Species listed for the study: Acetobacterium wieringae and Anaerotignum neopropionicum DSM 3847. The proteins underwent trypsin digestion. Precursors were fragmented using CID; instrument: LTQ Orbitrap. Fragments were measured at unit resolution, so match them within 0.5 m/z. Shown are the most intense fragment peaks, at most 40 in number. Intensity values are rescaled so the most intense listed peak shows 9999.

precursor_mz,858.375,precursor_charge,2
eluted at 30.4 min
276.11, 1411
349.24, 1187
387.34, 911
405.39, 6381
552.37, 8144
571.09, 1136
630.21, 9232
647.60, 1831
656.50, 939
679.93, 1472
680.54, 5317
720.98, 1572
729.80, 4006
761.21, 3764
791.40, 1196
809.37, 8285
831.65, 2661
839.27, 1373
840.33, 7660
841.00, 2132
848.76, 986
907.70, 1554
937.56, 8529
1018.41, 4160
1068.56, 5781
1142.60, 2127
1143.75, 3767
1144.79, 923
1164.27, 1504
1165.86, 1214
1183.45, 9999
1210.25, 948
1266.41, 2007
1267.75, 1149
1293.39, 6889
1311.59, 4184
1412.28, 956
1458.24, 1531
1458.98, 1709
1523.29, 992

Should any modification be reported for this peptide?
Modifications to report: none.

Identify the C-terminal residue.
Arginine, R.

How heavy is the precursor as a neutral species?
(m/z − 1.00728) × 2 = 1714.735 Da.

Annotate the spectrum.
y9 1183.45
b5-H2O 630.21
y7 937.56
y6 809.37
y4 552.37
y3 or b3 405.39
y8 1068.56
y5 680.54
y10 1311.59
b8-H2O 1018.41
y11(2+) 729.80
y10-H2O(2+) 647.60
y11 1458.98
y11-H2O(2+) 720.98
y6-H2O 791.40
y10(2+) 656.50
b3-H2O or y3-H2O 387.34

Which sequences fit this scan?
EQFQDMQEQFTER
Probability correct: 99%

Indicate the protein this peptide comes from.
YtxH domain-containing protein (ACWI_25780, A0A1F2PGU6, Acetobacterium wieringae), residues 62 to 74.

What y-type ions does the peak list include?
y4, y5, y6, y7, y8, y9, y10 and y11.

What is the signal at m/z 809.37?
For m/z 809.37, the assignment is y6: the last 6 residues (EQFTER), charge 1+.